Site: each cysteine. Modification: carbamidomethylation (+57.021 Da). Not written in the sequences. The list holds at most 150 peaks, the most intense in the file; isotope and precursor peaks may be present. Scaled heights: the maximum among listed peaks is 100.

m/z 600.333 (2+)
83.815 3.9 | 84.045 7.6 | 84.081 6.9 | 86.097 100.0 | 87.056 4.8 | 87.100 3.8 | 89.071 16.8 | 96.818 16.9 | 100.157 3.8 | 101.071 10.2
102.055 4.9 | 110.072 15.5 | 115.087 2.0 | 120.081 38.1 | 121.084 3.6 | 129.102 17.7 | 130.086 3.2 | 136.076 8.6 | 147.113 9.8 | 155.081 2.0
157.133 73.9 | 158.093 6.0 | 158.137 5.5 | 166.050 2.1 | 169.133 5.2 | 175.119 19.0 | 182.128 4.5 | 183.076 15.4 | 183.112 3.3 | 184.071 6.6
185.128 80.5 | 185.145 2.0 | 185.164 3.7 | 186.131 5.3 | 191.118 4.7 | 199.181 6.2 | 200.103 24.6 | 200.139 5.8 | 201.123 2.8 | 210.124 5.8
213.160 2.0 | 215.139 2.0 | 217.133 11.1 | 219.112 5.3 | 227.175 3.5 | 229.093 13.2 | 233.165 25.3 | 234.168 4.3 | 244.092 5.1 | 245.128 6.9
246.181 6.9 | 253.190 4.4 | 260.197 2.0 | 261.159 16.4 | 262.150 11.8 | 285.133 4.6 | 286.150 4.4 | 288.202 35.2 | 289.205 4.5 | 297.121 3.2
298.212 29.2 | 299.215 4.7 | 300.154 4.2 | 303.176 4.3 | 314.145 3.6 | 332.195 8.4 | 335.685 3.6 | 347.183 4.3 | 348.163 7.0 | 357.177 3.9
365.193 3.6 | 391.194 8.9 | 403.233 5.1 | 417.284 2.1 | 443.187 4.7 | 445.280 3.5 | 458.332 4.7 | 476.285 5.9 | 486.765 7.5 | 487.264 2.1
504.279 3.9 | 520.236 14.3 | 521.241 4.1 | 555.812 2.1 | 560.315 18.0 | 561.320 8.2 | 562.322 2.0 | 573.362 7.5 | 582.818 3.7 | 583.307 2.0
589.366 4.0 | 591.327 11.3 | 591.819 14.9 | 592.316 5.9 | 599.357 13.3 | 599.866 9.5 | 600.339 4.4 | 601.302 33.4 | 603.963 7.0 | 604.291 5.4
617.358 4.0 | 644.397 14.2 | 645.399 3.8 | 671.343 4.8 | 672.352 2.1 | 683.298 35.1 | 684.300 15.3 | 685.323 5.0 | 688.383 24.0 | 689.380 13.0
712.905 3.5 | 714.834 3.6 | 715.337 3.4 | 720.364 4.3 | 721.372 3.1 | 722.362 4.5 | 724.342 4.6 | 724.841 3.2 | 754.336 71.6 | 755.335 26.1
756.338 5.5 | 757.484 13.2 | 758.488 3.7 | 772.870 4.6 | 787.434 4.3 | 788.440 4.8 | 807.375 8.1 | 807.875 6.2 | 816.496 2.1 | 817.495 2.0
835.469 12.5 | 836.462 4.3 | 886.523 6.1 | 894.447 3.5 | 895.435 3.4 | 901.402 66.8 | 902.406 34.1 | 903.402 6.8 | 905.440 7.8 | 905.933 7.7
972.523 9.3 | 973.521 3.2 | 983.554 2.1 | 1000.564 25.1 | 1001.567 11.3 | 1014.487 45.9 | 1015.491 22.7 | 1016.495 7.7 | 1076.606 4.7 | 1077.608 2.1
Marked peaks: 147.113 y1 +K, 246.181 y2 +V, 458.332 y4 +LV, 573.362 y5 +D, 644.397 y6 +A, 757.484 y7 +L, 886.523 y8 +E, 1000.564 y9 +N, 200.103 b2 +AQ, 314.145 b3 +N, 443.187 b4 +E, 129.102 y1-H2O, 130.086 y1-NH3, 555.812 y10-H2O 2+, 183.076 b2-NH3, 297.121 b3-NH3, 286.150 a3, 591.327 precursor-H2O 2+, 591.819 precursor-NH3 2+, 300.154 internal-LAD, 357.177 internal-NEL, 84.045 E-H2O immonium, 84.081 K-NH3 immonium, 86.097 L/I immonium, 87.056 N immonium, 101.071 Q immonium, 102.055 E immonium, 87.100 L/I immonium isotope, 592.316 precursor-NH3 2+ isotope, 645.399 y6 isotope, 758.488 y7 isotope, 1001.567 y9 isotope
Candidates:
#1 AQNELADLVVK [confident, 99%]
PTMs: none; Molecular formula: C52H90N14O18; Monoisotopic mass: 1198.6558 Da; Explained intensity: 22%; Bonds covered: 8 of 10; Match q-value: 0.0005; Stretches of unproven order: A1-Q2, L8-V9
Looks chimeric with: AILFAYEESR (2+, m/z 599.81): 175.119 y1, 185.128 b2, 262.150 y2, 298.212 b3, 391.194 y3, 445.280 b4, 520.236 y4, 683.298 y5, 754.336 y6, 901.402 y7, 1014.487 y8

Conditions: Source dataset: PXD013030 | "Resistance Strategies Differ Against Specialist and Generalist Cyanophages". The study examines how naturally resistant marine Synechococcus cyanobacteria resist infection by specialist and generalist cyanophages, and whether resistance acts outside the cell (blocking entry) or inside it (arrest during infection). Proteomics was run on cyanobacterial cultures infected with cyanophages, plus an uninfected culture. Recorded for this sample: organism: Synechococcus; treatment: uninfected. Enzyme: trypsin. Peptides were fragmented with HCD and the spectra were recorded on Q Exactive.